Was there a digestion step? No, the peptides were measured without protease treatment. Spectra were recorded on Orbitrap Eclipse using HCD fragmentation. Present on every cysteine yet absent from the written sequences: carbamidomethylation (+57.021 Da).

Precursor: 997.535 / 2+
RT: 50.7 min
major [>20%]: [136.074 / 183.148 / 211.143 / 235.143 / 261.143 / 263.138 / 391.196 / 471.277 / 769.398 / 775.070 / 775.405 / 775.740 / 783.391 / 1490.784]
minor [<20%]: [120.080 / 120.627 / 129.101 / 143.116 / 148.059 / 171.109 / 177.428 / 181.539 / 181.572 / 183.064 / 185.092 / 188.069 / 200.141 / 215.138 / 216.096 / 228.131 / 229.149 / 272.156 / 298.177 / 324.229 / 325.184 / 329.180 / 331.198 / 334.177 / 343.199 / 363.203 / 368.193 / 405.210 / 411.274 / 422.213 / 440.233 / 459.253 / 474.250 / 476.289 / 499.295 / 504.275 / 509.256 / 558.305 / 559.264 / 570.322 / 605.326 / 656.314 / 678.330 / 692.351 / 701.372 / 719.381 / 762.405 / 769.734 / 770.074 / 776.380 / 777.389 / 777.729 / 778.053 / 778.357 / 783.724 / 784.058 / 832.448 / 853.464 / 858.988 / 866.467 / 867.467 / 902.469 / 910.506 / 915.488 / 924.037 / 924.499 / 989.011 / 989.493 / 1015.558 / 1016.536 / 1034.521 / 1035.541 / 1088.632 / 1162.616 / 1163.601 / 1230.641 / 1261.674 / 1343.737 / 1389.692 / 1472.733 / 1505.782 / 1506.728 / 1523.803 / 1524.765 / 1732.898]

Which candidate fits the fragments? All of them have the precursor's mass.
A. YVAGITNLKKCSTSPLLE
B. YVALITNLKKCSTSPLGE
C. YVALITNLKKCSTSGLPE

Answer: A (YVAGITNLKKCSTSPLLE). Ion types: b and y; matched: 19 for A, 4 for B and 4 for C.

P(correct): 99%
Peak annotations: imm Y (136.074), y1 (148.059), internal PL-CO (183.148), internal SP (185.092), internal PL (211.143), internal IT (215.138), internal TN (216.096), a2 (235.143), y2 (261.143), b2 (263.138), internal SPL (298.177), internal PLL (324.229), internal ITN (329.180), b3 (334.177), internal AGIT (343.199), a4 (363.203), b4 (391.196), y4 (471.277), a5 (476.289), b5 (504.275), y9-NH3 2+ (509.256), y5 (558.305), b6 (605.326), b7-H2O (701.372), b7 (719.381), b14 2+ (762.405), b8 (832.448), y16 2+ (866.467), b16 2+ (867.467), b17-NH3 2+ (915.488), parent-NH3 2+ (989.011), y9 (1034.521), b10 (1088.632), y10 (1162.616), y13 (1490.784), b14-H2O (1505.782), b14 (1523.803)